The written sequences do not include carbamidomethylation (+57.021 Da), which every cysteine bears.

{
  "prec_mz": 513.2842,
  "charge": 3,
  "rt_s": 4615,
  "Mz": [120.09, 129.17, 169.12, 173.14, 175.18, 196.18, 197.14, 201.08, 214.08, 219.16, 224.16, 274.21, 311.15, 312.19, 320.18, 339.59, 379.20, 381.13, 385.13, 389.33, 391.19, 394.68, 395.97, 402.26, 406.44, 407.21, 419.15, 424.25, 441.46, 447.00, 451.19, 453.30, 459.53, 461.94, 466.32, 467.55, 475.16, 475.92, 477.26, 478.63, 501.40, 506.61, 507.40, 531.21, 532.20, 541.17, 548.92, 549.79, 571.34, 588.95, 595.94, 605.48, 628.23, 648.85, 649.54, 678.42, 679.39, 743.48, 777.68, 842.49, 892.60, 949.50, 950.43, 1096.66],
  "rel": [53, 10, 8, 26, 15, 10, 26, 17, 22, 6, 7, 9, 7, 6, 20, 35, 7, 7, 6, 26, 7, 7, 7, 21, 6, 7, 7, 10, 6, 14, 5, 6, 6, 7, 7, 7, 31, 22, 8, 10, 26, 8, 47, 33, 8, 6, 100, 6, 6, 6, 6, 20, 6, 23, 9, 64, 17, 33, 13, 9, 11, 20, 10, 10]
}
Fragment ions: immonium F (120.09) | y1 (175.18) | b2-H2O (224.16) | y2 (274.21) | b3-H2O (311.15) | y5++ (339.59) | y6++ (389.33) | y3 (402.26) | b4-H2O (424.25) | y7++ (447.00) | y8-H2O++ (466.32) | y8++ (475.16) | p-H2O+++ (507.40) | y4 (531.21) | y4 M+1 (532.20) | y9++ (548.92) | b5-H2O (571.34) | y10++ (605.48) | y11++ (648.85) | y5 (678.42) | y5 M+1 (679.39) | b8-H2O (842.49) | y7 (892.60) | y8 (949.50) | y8 M+1 (950.43) | y9 (1096.66)
What it could be:
1. QLSLFGDVFEKVR [confident, 99%]
Chemical formula: C71H112N18O20 | Calculated monoisotopic mass: 1536.8300 Da | Error: +0.5 ppm | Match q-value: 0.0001 | From protein: Peptidase S41 (BK022_26465, A0A1S1NZK6) | Protein positions: 42-54 | Protein's organism: Methylorubrum extorquens | Precursor neutral mass: 1536.831 Da

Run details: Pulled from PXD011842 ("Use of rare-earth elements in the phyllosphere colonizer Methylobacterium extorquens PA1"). Biological source: Methylorubrum extorquens PA1. Sample conditions: strain: PA1; material: bacterial cells; setting: in planta (Arabidopsis thaliana phyllosphere). The protein sample was treated with trypsin for digestion. Fragment spectra were generated by HCD and measured on Orbitrap Fusion. Fragment m/z values are accurate only to about 0.5.